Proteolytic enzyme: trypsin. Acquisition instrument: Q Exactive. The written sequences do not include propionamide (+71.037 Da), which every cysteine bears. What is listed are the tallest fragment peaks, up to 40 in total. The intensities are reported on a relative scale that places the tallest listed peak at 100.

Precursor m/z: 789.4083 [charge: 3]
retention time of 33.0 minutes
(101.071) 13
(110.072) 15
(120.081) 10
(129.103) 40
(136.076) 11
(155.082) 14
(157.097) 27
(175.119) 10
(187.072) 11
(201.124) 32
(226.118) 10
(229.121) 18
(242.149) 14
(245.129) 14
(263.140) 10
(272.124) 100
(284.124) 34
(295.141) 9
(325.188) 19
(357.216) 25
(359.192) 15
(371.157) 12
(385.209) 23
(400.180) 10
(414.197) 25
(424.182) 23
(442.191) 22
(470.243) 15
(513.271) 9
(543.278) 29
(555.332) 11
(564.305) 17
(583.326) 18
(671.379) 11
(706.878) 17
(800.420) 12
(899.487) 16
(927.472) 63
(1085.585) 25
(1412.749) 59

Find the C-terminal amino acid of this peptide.
Lysine, written K.

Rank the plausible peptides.
GVDLQPGESAPMVSVVEKPSPDK
Reliability: 90%

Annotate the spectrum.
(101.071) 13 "imm(Q)"
(110.072) 15 "unknown"
(120.081) 10 "unknown"
(129.103) 40 "a2+"
(136.076) 11 "unknown"
(155.082) 14 "internal PG"
(157.097) 27 "b2+"
(175.119) 10 "unknown"
(187.072) 11 "internal GE"
(201.124) 32 "internal DL-CO"
(226.118) 10 "internal QP"
(229.121) 18 "internal DL"
(242.149) 14 "internal LQ"
(245.129) 14 "unknown"
(263.140) 10 "y5-H2O++"
(272.124) 100 "b3+"
(284.124) 34 "internal PGE"
(295.141) 9 "unknown"
(325.188) 19 "unknown"
(357.216) 25 "a4+"
(359.192) 15 "y3+"
(371.157) 12 "internal PGES"
(385.209) 23 "b4+"
(400.180) 10 "unknown"
(414.197) 25 "unknown"
(424.182) 23 "unknown"
(442.191) 22 "internal PGESA"
(470.243) 15 "unknown"
(513.271) 9 "b5+"
(543.278) 29 "y5+"
(555.332) 11 "unknown"
(564.305) 17 "unknown"
(583.326) 18 "unknown"
(671.379) 11 "y6+"
(706.878) 17 "y13++"
(800.420) 12 "y7+"
(899.487) 16 "y8+"
(927.472) 63 "y18++"
(1085.585) 25 "y10+"
(1412.749) 59 "y13+"